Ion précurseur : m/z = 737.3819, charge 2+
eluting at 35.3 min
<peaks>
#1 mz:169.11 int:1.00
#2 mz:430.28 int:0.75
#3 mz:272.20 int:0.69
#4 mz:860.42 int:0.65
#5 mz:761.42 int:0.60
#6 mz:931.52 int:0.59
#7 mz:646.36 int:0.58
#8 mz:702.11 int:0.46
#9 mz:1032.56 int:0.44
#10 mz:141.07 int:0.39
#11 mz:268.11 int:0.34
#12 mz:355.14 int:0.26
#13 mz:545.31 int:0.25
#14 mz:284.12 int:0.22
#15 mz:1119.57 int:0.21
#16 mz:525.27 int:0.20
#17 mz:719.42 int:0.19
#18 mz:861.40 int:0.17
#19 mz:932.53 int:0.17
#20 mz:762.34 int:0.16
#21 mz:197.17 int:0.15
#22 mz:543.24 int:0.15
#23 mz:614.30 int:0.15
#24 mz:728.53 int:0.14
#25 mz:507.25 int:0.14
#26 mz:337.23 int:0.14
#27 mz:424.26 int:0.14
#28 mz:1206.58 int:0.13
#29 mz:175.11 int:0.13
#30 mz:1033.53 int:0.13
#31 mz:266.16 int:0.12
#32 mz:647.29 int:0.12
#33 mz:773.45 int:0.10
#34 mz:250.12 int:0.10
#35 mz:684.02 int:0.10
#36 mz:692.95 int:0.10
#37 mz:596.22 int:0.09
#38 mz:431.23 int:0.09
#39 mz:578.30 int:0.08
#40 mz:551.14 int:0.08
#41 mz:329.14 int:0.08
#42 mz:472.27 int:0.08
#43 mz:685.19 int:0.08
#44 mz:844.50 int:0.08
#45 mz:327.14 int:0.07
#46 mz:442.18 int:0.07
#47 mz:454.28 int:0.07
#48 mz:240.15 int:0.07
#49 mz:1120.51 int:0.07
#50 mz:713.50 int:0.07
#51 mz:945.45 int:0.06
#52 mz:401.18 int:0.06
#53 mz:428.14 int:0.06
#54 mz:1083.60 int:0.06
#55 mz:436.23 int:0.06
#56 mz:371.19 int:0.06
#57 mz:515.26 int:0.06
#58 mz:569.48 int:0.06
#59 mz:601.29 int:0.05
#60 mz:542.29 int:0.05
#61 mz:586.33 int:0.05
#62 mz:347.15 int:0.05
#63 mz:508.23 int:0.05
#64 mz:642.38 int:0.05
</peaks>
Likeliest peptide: APVSSTAVDTN(deam)GVVR
Confidence: 0.98
Alternative assignments: none in contention
Modified residues: deamidation on N11
Chemical formula: C61H104N18O24
Calculated mass: 1472.7471 Da
Precursor error: +1.5 ppm
Matched intensity: 76%
Bond coverage: 12 of 14
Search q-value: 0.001
From protein: TonB-dependent receptor (HKX05_19900, A0A7Y7QYJ5)
Observed mass: 1472.749 Da
Order taken from the database: G12-V14
Assigned peaks:
175.11: y(1)+
430.28: y(4)+
545.31: y(5)+
646.36: y(6)+
761.42: y(7)+
860.42: y(8)+
931.52: y(9)+
1032.56: y(10)+
1119.57: y(11)+
1206.58: y(12)+
702.11: y(14)++
169.11: b(2)+
268.11: b(3)+
355.14: b(4)+
442.18: b(5)+
543.24: b(6)+
614.30: b(7)+
713.50: b(8)+
692.95: y(14)-H2O++
250.12: b(3)-H2O+
337.23: b(4)-H2O+
424.26: b(5)-H2O+
525.27: b(6)-H2O+
596.22: b(7)-H2O+
1083.60: b(12)-H2O+
141.07: a(2)+
240.15: a(3)+
327.14: a(4)+
515.26: a(6)+
586.33: a(7)+
728.53: p-H2O++
431.23: y(4)+ isotope
647.29: y(6)+ isotope
762.34: y(7)+ isotope
861.40: y(8)+ isotope
932.53: y(9)+ isotope
1033.53: y(10)+ isotope
1120.51: y(11)+ isotope

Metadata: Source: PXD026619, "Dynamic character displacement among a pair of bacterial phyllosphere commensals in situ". The study's record names Rhizobium sp. Leaf68 and Sphingomonas sp. Leaf257. The peptides result from digestion with trypsin. Spectra were recorded on Orbitrap Fusion using HCD fragmentation. Fragment m/z values are accurate only to about 0.5.